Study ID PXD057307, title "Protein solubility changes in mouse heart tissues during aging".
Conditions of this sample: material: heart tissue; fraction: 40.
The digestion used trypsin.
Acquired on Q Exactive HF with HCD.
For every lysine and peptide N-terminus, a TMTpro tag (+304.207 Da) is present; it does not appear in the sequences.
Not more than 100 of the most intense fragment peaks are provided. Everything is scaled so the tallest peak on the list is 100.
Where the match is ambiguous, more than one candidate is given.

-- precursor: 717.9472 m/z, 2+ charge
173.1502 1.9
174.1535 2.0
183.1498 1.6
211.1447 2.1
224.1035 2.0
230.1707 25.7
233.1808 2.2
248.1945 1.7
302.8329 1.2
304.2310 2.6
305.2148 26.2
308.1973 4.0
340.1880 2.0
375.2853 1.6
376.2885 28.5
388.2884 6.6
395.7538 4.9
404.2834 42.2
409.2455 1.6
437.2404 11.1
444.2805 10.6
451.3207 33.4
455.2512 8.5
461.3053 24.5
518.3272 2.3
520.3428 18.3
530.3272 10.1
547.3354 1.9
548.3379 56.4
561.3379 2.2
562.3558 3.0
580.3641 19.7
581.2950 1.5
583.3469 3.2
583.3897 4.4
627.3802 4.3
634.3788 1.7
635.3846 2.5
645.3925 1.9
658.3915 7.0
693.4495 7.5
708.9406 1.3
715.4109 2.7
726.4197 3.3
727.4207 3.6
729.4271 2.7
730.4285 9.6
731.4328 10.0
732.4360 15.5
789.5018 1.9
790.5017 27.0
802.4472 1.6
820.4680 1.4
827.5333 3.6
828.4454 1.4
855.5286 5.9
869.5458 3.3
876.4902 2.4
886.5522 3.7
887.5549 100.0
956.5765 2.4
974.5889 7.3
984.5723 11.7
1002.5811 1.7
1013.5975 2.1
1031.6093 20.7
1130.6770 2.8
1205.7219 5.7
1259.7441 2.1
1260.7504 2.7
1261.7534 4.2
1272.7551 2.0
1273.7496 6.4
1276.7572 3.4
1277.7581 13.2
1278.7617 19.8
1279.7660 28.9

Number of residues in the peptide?
The peptide has 8 residues.

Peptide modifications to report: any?
No.

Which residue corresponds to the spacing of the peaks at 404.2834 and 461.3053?
Taking the difference yields 57.0219, in agreement with glycine (G), residue mass 57.0215.

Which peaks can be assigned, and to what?
451.32 -> y1 +K; 580.36 -> y2 +E; 693.45 -> y3 +L; 790.50 -> y4 +P; 395.75 -> y4^2; 887.55 -> y5 +P; 444.28 -> y5^2; 974.59 -> y6 +S; 1031.61 -> y7 +G; 404.28 -> b1 +V; 461.31 -> b2 +G; 548.34 -> b3 +S; 645.39 -> b4 +P; 855.53 -> b6 +PL; 984.57 -> b7 +E; 562.36 -> y2-18; 869.55 -> y5-18; 956.58 -> y6-18; 1013.60 -> y7-18; 530.33 -> b3-18; 627.38 -> b4-18; 376.29 -> a1; 520.34 -> a3; 827.53 -> a6; 708.94 -> p-18^2; 183.15 -> int(PL-28); 211.14 -> int(PL); 308.20 -> int(PPL); 340.19 -> int(PLE); 437.24 -> int(PPLE); 305.21 -> cleaved tag

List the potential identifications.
{"VGSPPLEK": "99%"}

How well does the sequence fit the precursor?
The calculated m/z comes out at 717.9442, for an error of +4.1 ppm.

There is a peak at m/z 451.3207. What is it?
That's y1 at m/z 451.3207, in other words the last residue (K), charge 1+.

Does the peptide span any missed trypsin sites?
No missed cleavages.

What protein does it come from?
Trifunctional enzyme subunit beta, mitochondrial (Hadhb, Q99JY0), residues 410 to 417.